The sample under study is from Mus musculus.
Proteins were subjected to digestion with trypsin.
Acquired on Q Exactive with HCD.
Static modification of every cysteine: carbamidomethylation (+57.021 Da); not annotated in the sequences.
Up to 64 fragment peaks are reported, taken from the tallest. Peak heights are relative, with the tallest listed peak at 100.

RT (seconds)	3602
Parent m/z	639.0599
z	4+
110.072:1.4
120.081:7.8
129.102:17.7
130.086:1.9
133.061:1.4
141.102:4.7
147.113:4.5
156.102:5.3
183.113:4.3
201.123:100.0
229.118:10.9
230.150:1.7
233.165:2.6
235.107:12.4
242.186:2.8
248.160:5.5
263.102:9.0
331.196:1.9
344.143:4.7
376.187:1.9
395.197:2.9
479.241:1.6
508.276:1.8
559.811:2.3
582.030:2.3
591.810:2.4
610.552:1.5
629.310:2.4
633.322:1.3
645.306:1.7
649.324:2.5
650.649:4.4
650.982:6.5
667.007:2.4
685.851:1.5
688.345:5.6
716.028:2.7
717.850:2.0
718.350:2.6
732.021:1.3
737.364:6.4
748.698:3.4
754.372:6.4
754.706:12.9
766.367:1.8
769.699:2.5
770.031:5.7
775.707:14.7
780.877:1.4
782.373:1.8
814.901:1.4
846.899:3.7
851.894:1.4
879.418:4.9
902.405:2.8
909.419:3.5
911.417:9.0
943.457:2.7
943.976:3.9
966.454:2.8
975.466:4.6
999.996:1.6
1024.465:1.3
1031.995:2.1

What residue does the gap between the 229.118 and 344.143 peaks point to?
Measured gap 115.025 versus residue mass 115.027: a match to aspartate (D).

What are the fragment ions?
110.07 -> immonium H | 120.08 -> immonium F | 129.10 -> y1-H2O+ | 130.09 -> y1-NH3+ | 147.11 -> y1+ | 201.12 -> a2+ | 229.12 -> b2+ | 230.15 -> y2-H2O+ | 235.11 -> internal DF-CO | 242.19 -> internal LK | 248.16 -> y2+ | 263.10 -> internal DF | 331.20 -> y3-CH4SO+ | 344.14 -> b3+ | 376.19 -> internal IDF | 395.20 -> y3+ | 508.28 -> y4+ | 559.81 -> y9-CH4SO++ | 582.03 -> y18++++ | 591.81 -> y9++ | 649.32 -> y10++ | 650.65 -> y15+++ | 650.98 -> y15+++ iso1 | 685.85 -> y11-CH4SO++ | 688.35 -> y16+++ | 717.85 -> y11++ | 718.35 -> y11++ iso1 | 737.36 -> y17+++ | 766.37 -> y6+ | 775.71 -> y18+++ | 782.37 -> y12++ | 814.90 -> y13-CH4SO++ | 846.90 -> y13++ | 879.42 -> y14-CH4SO++ | 902.41 -> y14-H2O++ | 911.42 -> y14++ | 966.45 -> y15-H2O++ | 975.47 -> y15++ | 1032.00 -> y16++

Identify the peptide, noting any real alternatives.
DIDFLKEEEHDRFLEEIM[Oxidation]TK (high, 99%)